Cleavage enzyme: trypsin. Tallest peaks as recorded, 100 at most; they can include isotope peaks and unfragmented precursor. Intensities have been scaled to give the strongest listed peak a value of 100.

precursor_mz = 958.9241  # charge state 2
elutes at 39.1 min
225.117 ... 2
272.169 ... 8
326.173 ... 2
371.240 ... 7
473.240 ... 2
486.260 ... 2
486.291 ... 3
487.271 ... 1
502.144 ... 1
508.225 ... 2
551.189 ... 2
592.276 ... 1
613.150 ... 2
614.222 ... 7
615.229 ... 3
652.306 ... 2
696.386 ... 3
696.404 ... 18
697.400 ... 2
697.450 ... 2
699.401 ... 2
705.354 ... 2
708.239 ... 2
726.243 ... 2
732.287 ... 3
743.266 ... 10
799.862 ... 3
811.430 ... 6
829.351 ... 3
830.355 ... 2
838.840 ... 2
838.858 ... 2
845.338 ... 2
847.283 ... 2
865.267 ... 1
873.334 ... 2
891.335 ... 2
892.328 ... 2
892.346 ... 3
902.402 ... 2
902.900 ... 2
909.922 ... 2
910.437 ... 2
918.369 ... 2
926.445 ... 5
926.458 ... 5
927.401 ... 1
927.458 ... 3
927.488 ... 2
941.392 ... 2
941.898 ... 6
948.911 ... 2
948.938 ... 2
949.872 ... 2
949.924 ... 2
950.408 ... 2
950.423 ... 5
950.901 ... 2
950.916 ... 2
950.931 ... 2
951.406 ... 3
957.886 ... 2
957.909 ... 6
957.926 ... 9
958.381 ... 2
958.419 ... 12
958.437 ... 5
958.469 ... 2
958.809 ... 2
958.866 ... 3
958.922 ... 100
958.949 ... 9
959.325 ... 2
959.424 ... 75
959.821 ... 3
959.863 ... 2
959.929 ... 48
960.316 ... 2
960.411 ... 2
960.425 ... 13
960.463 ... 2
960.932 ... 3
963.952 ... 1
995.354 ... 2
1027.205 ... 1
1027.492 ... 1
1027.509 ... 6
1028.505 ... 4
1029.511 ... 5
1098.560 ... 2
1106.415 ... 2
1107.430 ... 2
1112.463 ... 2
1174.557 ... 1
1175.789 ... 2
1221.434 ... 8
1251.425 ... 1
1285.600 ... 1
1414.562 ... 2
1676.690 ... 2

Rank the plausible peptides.
IQEY[Phospho]EFTDDPIDVPR
Reliability: 0.99

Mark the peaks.
| m/z | ion |
|---|---|
| 272.169 | y2 |
| 326.173 | int DPI |
| 371.240 | y3 |
| 614.222 | b4 |
| 615.229 | b4 13C |
| 652.306 | y11 2+ |
| 696.404 | y6 |
| 726.243 | b5-NH3 |
| 743.266 | b5 |
| 811.430 | y7 |
| 829.351 | y13-H2O 2+ |
| 909.922 | p-H3PO4 2+ |
| 926.458 | y8 |
| 927.458 | y8 13C |
| 950.408 | p-NH3 2+ |
| 950.901 | p-NH3 2+ 13C |
| 950.916 | p-NH3 2+ 13C |
| 951.406 | p-NH3 2+ 13C2 |
| 958.922 | p 2+ |
| 959.424 | p 2+ 13C |
| 959.929 | p 2+ 13C2 |
| 960.425 | p 2+ 13C3 |
| 1027.509 | y9 |
| 1028.505 | y9 13C |
| 1106.415 | b8 |
| 1221.434 | b9 |
| 1285.600 | y11-H2O |

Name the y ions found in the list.
y2, y3, y6, y7, y8, y9 and y11.